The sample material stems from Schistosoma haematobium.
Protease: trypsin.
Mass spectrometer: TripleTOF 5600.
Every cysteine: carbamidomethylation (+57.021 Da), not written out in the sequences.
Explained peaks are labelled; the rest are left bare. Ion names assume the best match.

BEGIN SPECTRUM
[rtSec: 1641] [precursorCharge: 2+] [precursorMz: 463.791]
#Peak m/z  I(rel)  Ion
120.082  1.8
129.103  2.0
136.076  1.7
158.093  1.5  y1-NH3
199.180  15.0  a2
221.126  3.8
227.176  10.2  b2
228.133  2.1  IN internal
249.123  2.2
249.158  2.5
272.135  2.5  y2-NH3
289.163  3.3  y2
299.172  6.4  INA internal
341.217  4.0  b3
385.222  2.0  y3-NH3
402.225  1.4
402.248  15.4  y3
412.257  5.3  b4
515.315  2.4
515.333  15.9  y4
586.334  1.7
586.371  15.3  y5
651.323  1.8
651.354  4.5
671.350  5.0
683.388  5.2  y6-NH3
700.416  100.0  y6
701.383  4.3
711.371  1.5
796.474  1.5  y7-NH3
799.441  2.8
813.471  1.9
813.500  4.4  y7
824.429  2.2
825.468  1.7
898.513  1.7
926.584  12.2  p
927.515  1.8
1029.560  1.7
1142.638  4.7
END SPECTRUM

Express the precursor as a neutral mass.
It is 925.567 Da, since (m/z − 1.00728) × 2 gives that value.

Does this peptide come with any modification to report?
None to report.

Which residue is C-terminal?
R = arginine.

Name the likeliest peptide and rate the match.
LINAIINR (firm, 99%)